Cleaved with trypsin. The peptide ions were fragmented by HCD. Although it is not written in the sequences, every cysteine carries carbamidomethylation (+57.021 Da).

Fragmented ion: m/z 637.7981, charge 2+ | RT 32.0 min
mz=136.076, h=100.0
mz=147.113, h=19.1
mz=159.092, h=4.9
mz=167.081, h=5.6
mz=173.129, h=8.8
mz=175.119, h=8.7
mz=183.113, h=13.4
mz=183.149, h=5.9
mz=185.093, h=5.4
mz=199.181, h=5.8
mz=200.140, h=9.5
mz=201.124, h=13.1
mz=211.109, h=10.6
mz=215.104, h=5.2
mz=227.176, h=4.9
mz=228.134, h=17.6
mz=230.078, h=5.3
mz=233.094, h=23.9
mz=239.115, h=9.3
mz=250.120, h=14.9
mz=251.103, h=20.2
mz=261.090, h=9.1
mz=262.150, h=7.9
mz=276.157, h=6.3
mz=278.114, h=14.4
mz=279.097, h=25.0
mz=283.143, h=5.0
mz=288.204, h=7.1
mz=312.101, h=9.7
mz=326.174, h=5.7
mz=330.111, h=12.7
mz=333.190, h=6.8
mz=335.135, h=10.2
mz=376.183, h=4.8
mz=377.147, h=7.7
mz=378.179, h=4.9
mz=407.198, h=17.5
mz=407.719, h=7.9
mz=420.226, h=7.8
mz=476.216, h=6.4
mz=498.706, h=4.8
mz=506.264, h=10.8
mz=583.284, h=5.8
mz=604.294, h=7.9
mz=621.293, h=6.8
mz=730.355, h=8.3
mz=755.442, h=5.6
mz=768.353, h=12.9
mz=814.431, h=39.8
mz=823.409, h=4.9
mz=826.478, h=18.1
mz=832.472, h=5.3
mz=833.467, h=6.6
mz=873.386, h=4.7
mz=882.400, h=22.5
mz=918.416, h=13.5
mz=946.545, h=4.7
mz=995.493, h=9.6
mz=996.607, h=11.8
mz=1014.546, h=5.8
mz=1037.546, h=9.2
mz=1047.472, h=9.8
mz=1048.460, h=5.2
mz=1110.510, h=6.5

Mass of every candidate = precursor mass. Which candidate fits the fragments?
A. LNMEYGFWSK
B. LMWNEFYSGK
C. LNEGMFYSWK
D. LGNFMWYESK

Choice C (LNEGMFYSWK). Tally of matched b and y ions: 4 for A, 2 for B, 8 for C and 1 for D.

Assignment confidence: very strong
Identified fragments: 136.08 is imm(Y), 147.11 is y1, 159.09 is imm(W), 200.14 is a2, 211.11 is b2-NH3, 228.13 is b2, 333.19 is y2, 420.23 is y3, 583.28 is y4, 730.36 is y5, 918.42 is y7, 1047.47 is y8
Probably co-isolated: EMSIPIDLNDK, 2+, precursor 637.82. Ions: 261.09 is b2, 376.18 is y3, 604.29 is y5, 814.43 is y7, 1014.55 is y9